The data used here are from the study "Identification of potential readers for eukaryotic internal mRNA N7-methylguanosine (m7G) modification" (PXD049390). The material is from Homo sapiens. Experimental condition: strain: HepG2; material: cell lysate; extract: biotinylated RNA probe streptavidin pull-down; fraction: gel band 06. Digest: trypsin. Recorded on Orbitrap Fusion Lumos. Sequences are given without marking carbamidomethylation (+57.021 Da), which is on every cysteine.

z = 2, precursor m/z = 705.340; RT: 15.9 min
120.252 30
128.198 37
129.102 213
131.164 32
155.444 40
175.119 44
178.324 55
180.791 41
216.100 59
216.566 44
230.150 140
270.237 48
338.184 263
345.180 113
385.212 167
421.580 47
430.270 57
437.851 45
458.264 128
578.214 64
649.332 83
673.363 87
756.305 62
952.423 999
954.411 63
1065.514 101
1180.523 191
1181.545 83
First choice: TKN[Deamidated]IPVYECER 0.99
Modifications: deamidation on N3
Monoisotopic mass: 1408.6657 Da
Bonds covered: 5 of 10
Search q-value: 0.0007
Precursor neutral mass: 1408.665 Da
Marked peaks: y1+ (175.119), b2+ (230.150), b3+ (345.180), a4+ (430.270), b4+ (458.264), y5+ (756.305), y7+ (952.423), y8+ (1065.514), y9+ (1180.523)